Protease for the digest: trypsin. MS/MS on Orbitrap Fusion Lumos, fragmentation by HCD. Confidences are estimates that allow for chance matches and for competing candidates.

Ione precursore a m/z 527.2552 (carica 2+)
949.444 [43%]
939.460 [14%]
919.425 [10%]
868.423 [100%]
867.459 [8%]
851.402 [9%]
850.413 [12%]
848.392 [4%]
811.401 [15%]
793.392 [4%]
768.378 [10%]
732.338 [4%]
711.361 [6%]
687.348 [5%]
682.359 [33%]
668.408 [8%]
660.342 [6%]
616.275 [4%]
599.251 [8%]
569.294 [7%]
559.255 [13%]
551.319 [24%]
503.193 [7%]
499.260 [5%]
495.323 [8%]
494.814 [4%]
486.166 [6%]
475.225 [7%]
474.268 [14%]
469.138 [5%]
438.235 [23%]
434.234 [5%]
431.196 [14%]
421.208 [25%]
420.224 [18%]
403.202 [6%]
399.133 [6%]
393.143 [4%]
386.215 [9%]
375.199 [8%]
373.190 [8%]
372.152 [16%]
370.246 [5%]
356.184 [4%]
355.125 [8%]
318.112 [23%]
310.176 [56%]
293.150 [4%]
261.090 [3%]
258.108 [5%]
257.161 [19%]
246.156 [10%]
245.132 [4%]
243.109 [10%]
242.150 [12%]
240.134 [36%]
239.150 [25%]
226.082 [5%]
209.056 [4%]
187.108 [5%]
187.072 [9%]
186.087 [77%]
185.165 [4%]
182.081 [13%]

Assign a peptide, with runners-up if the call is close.
NAGEMIQKY
Reliability: 99%

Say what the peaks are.
mz,ion
182.081,y1
310.176,y2
438.235,y3
551.319,y4
682.359,y5
811.401,y6
868.423,y7
939.460,y8
186.087,b2
243.109,b3
372.152,b4
503.193,b5
616.275,b6
293.150,y2-NH3
420.224,y3-H2O
421.208,y3-NH3
793.392,y6-H2O
850.413,y7-H2O
851.402,y7-NH3
226.082,b3-NH3
355.125,b4-NH3
486.166,b5-NH3
599.251,b6-NH3
187.072,internal-GE
242.150,internal-IQ
245.132,internal-MI
257.161,internal-QK
258.108,internal-AGE
261.090,internal-EM
318.112,internal-GEM
370.246,internal-IQK
373.190,internal-MIQ
431.196,internal-GEMI

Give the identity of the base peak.
mz=868.423; ion=y7; description=the last 7 residues (GEMIQKY), charge 1+

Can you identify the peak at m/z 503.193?
The ion observed at m/z 503.193 is b5. It represents the first 5 residues (NAGEM), charge 1+.

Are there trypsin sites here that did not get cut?
1, located after K8.

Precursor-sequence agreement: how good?
m/z (calc) = 527.2553; error = -0.2 ppm.